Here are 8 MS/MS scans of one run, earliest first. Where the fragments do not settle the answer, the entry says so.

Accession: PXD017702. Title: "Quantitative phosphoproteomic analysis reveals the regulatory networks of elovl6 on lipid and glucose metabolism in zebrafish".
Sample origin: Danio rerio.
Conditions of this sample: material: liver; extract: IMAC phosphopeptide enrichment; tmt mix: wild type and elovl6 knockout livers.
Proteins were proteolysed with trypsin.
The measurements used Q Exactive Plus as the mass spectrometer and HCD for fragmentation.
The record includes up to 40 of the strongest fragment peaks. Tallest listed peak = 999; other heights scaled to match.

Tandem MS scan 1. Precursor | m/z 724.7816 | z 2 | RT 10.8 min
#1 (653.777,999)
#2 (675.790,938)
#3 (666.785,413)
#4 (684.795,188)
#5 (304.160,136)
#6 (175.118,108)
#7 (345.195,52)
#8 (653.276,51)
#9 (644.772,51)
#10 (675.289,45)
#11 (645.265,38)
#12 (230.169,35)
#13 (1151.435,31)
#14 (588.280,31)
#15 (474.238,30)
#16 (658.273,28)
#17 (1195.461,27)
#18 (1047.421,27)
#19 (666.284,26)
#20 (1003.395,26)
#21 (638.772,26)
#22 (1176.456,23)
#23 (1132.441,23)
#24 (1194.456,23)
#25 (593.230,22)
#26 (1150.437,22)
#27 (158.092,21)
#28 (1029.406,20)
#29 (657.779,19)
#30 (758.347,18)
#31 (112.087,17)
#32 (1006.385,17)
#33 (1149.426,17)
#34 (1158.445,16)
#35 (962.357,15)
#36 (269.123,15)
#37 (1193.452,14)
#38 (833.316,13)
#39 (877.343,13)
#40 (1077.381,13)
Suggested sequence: (tmt)-DENTS(ph)C(cam)EER 65%; or (tmt)-DENT(ph)SC(cam)EER 30%
Peaks accounted for for the first candidate:
#1 (653.777,999) unassigned
#2 (675.790,938) prec-H3PO4 2+
#3 (666.785,413) unassigned
#4 (684.795,188) unassigned
#5 (304.160,136) y2
#6 (175.118,108) y1
#7 (345.195,52) b1
#8 (653.276,51) unassigned
#9 (644.772,51) unassigned
#10 (675.289,45) unassigned
#11 (645.265,38) unassigned
#12 (230.169,35) tag ion
#13 (1151.435,31) unassigned
#14 (588.280,31) b3
#15 (474.238,30) b2
#16 (658.273,28) unassigned
#17 (1195.461,27) unassigned
#18 (1047.421,27) b7-H3PO4
#19 (666.284,26) unassigned
#20 (1003.395,26) unassigned
#21 (638.772,26) unassigned
#22 (1176.456,23) b8-H3PO4
#23 (1132.441,23) unassigned
#24 (1194.456,23) unassigned
#25 (593.230,22) y4
#26 (1150.437,22) unassigned
#27 (158.092,21) y1-NH3
#28 (1029.406,20) unassigned
#29 (657.779,19) unassigned
#30 (758.347,18) b5-H3PO4
#31 (112.087,17) imm(R-NH3)
#32 (1006.385,17) y8-H3PO4
#33 (1149.426,17) unassigned
#34 (1158.445,16) unassigned
#35 (962.357,15) unassigned
#36 (269.123,15) unassigned
#37 (1193.452,14) unassigned
#38 (833.316,13) unassigned
#39 (877.343,13) y7-H3PO4
#40 (1077.381,13) unassigned

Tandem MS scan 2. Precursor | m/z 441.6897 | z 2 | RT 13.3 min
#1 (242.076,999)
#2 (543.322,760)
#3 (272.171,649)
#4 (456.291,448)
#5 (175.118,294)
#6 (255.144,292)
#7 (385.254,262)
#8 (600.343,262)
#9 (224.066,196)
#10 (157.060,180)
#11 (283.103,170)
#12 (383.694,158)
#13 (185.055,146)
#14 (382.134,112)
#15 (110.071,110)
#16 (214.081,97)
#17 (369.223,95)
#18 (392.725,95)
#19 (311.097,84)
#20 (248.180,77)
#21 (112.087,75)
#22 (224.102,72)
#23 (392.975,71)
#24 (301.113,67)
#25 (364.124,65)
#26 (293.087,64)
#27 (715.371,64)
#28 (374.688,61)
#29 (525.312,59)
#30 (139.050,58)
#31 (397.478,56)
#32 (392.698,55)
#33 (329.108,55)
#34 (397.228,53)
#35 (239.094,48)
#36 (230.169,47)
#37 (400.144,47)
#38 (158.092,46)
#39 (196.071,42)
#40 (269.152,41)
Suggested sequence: no peptide assigned

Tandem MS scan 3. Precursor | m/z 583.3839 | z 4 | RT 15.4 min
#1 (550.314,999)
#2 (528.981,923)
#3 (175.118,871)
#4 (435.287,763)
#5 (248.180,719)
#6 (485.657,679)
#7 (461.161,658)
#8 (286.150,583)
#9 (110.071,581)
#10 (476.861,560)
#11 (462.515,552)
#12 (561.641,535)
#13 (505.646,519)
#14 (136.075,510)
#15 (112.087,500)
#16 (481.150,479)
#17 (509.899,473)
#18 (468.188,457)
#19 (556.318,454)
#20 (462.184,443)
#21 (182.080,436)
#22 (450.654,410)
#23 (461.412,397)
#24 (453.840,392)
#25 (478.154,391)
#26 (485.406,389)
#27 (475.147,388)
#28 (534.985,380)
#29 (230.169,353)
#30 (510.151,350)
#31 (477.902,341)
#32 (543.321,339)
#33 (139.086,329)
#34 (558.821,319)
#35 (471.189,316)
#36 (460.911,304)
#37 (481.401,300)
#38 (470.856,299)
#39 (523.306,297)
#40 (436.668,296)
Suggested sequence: no confident match

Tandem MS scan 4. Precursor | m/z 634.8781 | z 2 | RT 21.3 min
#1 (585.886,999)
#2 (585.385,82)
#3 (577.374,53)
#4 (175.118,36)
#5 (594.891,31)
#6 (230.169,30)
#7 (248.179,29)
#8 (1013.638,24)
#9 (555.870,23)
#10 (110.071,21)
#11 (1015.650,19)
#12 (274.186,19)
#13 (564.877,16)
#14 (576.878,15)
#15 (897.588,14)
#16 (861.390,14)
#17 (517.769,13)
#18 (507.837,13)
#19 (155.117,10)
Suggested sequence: no peptide assigned

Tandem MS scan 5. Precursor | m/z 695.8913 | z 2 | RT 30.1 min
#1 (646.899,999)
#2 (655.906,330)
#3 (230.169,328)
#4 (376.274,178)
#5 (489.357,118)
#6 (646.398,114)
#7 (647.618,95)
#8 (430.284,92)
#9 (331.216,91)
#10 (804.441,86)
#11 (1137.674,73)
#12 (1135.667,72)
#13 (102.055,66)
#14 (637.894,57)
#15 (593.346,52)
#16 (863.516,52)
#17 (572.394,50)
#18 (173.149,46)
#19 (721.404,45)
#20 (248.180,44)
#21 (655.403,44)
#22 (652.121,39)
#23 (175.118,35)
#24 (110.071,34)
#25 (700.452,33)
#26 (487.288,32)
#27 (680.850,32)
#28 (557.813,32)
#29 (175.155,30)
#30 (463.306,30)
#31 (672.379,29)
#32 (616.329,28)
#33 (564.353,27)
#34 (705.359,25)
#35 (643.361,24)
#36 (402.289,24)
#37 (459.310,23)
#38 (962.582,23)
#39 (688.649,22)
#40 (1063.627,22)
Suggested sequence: (tmt)-TVYQT(ph)LK(tmt) 95%
Backbone bonds with an ion: 6 of 6
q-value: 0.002
Peaks accounted for:
#1 (646.899,999) prec-H3PO4 2+
#2 (655.906,330) unassigned
#3 (230.169,328) tag ion
#4 (376.274,178) y1
#5 (489.357,118) y2
#6 (646.398,114) unassigned
#7 (647.618,95) unassigned
#8 (430.284,92) b2
#9 (331.216,91) b1
#10 (804.441,86) b5-H3PO4
#11 (1137.674,73) unassigned
#12 (1135.667,72) unassigned
#13 (102.055,66) unassigned
#14 (637.894,57) unassigned
#15 (593.346,52) b3
#16 (863.516,52) y5-H3PO4
#17 (572.394,50) y3-H3PO4
#18 (173.149,46) unassigned
#19 (721.404,45) b4
#20 (248.180,44) unassigned
#21 (655.403,44) unassigned
#22 (652.121,39) unassigned
#23 (175.118,35) unassigned
#24 (110.071,34) unassigned
#25 (700.452,33) y4-H3PO4
#26 (487.288,32) unassigned
#27 (680.850,32) unassigned
#28 (557.813,32) unassigned
#29 (175.155,30) unassigned
#30 (463.306,30) unassigned
#31 (672.379,29) unassigned
#32 (616.329,28) unassigned
#33 (564.353,27) unassigned
#34 (705.359,25) unassigned
#35 (643.361,24) unassigned
#36 (402.289,24) a2
#37 (459.310,23) unassigned
#38 (962.582,23) y6-H3PO4
#39 (688.649,22) unassigned
#40 (1063.627,22) unassigned

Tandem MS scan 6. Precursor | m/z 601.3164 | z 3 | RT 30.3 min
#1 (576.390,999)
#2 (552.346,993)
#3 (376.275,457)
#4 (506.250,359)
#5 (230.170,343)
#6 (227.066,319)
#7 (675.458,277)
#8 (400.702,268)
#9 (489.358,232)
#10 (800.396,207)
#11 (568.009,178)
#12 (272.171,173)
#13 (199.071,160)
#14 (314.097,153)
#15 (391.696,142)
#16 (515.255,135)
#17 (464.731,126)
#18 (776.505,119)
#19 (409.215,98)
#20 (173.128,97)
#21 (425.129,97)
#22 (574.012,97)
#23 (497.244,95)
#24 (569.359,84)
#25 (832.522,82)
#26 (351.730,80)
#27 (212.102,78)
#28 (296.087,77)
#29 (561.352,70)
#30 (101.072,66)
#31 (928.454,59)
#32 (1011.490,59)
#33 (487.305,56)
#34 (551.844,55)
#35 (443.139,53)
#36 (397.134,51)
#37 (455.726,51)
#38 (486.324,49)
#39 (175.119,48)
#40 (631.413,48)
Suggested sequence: (ac)-S(ph)DSEK(tmt)QTVSLK(tmt) 85%; or (ac)-SDS(ph)EK(tmt)QTVSLK(tmt) 15%
Backbone bonds with an ion: 6 of 10
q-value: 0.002
Peaks accounted for for the first candidate:
#1 (576.390,999) y3
#2 (552.346,993) unassigned
#3 (376.275,457) y1
#4 (506.250,359) unassigned
#5 (230.170,343) tag ion
#6 (227.066,319) b2-H3PO4
#7 (675.458,277) y4
#8 (400.702,268) b5-H3PO4 2+
#9 (489.358,232) y2
#10 (800.396,207) b5-H3PO4
#11 (568.009,178) unassigned
#12 (272.171,173) unassigned
#13 (199.071,160) unassigned
#14 (314.097,153) b3-H3PO4
#15 (391.696,142) unassigned
#16 (515.255,135) b7-H3PO4 2+
#17 (464.731,126) b6-H3PO4 2+
#18 (776.505,119) y5
#19 (409.215,98) unassigned
#20 (173.128,97) unassigned
#21 (425.129,97) unassigned
#22 (574.012,97) unassigned
#23 (497.244,95) unassigned
#24 (569.359,84) unassigned
#25 (832.522,82) unassigned
#26 (351.730,80) unassigned
#27 (212.102,78) unassigned
#28 (296.087,77) unassigned
#29 (561.352,70) unassigned
#30 (101.072,66) imm(Q)
#31 (928.454,59) b6-H3PO4
#32 (1011.490,59) unassigned
#33 (487.305,56) internal EK(tmt)
#34 (551.844,55) unassigned
#35 (443.139,53) b4-H3PO4
#36 (397.134,51) unassigned
#37 (455.726,51) unassigned
#38 (486.324,49) internal K(tmt)Q
#39 (175.119,48) unassigned
#40 (631.413,48) y7 2+

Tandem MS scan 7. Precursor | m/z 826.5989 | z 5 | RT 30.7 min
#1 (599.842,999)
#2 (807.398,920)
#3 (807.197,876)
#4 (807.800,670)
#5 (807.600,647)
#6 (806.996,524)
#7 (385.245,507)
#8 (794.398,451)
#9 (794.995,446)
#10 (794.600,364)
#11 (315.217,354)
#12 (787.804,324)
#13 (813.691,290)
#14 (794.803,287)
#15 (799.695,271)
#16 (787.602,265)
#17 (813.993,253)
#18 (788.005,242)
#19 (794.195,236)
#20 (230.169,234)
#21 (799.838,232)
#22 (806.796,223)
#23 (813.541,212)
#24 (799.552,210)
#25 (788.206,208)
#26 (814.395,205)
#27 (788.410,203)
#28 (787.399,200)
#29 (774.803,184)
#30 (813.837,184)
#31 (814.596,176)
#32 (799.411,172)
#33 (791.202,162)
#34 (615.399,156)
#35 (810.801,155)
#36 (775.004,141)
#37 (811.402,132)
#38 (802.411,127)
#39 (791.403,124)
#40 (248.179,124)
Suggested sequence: no peptide assigned

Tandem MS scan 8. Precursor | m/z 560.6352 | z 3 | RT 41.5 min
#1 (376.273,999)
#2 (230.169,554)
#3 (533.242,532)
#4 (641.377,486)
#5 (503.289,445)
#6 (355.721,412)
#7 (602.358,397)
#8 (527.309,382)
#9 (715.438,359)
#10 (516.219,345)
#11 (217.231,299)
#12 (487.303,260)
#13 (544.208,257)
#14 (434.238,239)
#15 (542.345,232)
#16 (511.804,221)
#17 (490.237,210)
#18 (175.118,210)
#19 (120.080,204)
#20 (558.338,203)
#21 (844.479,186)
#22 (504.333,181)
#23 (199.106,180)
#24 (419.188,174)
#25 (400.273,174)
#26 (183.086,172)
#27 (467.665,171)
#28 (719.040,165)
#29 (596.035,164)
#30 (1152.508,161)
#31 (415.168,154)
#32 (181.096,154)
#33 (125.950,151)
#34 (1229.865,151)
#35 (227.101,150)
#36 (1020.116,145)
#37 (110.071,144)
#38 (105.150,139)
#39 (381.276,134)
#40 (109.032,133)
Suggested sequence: (tmt)-LGSAT(ph)PELVSLQR 99%
Backbone bonds with an ion: 8 of 12
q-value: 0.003
Peaks accounted for:
#1 (376.273,999) unassigned
#2 (230.169,554) tag ion
#3 (533.242,532) unassigned
#4 (641.377,486) b5-H3PO4
#5 (503.289,445) y4
#6 (355.721,412) unassigned
#7 (602.358,397) y5
#8 (527.309,382) unassigned
#9 (715.438,359) y6
#10 (516.219,345) unassigned
#11 (217.231,299) unassigned
#12 (487.303,260) b3
#13 (544.208,257) unassigned
#14 (434.238,239) unassigned
#15 (542.345,232) unassigned
#16 (511.804,221) unassigned
#17 (490.237,210) unassigned
#18 (175.118,210) y1
#19 (120.080,204) unassigned
#20 (558.338,203) b4
#21 (844.479,186) y7
#22 (504.333,181) unassigned
#23 (199.106,180) unassigned
#24 (419.188,174) unassigned
#25 (400.273,174) b2
#26 (183.086,172) unassigned
#27 (467.665,171) unassigned
#28 (719.040,165) unassigned
#29 (596.035,164) unassigned
#30 (1152.508,161) unassigned
#31 (415.168,154) unassigned
#32 (181.096,154) unassigned
#33 (125.950,151) unassigned
#34 (1229.865,151) unassigned
#35 (227.101,150) unassigned
#36 (1020.116,145) unassigned
#37 (110.071,144) unassigned
#38 (105.150,139) unassigned
#39 (381.276,134) unassigned
#40 (109.032,133) unassigned